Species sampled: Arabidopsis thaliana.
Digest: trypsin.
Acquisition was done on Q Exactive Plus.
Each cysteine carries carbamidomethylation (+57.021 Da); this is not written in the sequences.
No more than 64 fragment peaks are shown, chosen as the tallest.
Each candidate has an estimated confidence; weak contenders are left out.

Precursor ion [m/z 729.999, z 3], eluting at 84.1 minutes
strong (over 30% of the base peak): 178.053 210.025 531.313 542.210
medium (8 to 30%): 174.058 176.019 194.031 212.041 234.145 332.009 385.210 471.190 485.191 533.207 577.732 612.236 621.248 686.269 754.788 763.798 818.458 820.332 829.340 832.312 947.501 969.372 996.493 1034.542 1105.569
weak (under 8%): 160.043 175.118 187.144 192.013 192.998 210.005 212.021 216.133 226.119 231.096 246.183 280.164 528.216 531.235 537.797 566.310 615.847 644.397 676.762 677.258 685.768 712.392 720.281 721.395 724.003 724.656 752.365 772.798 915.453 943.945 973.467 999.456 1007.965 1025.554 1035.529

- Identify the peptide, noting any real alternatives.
  - [+42.0106]-MEEERDHNASESSLPSLSK - 0.99

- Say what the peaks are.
  174.058 b1+, 216.133 y2-H2O+, 234.145 y2+, 385.210 SSLP internal, 485.191 b7++, 531.313 y5+, 533.207 b8-H2O++, 542.210 b8++, 577.732 b9++, 612.236 b10-H2O++, 621.248 b10++, 644.397 y6+, 676.762 b11-H2O++, 677.258 b11-NH3++, 685.768 b11++, 686.269 b11++ 13C, 720.281 b12-H2O++, 724.003 precursor-H2O+++, 763.798 b13-H2O++, 772.798 b13++, 818.458 y8+, 820.332 b14-H2O++, 829.340 b14++, 832.312 b6+, 947.501 y9+, 969.372 b7+, 999.456 y18-NH3++, 1007.965 y18++, 1034.542 y10+, 1105.569 y11+

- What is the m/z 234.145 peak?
  The m/z 234.145 peak is y2+, meaning the last 2 residues (SK), charge 1+.